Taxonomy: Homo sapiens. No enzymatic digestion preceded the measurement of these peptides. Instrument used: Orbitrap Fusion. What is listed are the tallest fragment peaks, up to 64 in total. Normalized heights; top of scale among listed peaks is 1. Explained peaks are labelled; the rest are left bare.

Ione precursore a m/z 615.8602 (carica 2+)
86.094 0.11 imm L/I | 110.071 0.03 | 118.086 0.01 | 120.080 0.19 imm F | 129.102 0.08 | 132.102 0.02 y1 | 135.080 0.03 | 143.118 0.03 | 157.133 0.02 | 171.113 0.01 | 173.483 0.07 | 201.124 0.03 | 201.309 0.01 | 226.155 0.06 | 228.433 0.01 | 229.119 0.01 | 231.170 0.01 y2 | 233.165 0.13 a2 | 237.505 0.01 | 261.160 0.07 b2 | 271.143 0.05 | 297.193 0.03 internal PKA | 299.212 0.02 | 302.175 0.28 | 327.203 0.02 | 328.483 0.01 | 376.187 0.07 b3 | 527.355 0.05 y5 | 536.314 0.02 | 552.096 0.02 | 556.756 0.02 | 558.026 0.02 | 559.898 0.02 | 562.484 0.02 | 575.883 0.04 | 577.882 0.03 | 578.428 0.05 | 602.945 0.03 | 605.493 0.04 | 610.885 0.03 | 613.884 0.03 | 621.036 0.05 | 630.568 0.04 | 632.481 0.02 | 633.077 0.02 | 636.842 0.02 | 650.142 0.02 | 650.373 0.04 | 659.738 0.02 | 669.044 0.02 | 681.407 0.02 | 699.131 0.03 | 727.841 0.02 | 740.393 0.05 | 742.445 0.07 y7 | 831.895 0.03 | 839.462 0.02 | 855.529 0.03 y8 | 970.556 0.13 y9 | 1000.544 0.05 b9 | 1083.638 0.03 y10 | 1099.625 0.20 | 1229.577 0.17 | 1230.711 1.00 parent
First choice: FLDITNPKAVL - very high
Modified residues: none; Calculated monoisotopic mass: 1229.7020 Da; Precursor mass error: +3.1 ppm; Intensity explained: 50%; Cleavages seen: 7 of 10; Source protein: Ubiquitin recognition factor in ER-associated degradation protein 1 (UFD1, Q92890); Location: 132-142; Precursor neutral mass: 1229.706 Da; Order not fixed by the main ion series: T5-N6, P7-A9